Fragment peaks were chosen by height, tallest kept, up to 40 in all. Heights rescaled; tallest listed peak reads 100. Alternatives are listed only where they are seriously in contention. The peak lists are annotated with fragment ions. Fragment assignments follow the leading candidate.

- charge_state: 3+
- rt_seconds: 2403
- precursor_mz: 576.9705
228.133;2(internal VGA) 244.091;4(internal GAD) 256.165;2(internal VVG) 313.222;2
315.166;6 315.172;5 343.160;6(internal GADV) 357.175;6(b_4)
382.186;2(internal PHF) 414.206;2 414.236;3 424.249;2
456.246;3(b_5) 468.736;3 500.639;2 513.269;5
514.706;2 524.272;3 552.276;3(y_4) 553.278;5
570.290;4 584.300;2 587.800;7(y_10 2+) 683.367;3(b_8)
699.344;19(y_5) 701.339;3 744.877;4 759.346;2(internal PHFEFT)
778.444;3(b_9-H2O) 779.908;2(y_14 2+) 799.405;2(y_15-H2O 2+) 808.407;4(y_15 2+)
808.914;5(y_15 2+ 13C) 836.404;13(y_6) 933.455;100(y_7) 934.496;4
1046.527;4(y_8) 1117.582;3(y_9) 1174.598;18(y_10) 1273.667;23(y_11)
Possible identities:
#1 LGADVVGAIPHFEFTR [almost certain, 99%]
Modifications: none; Monoisotopic mass: 1727.8995 Da; Error: -5.7 ppm; Intensity explained: 81%; Backbone bonds with an ion: 11 of 15; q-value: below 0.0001; From protein: Cytosine deaminase (codA, P25524); Protein's organism: Escherichia coli

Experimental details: The study covers Saccharomyces cerevisiae and Escherichia coli str. K-12 substr. W3110. The enzyme used for digestion was trypsin. Spectra from Bruker Daltonics timsTOF series.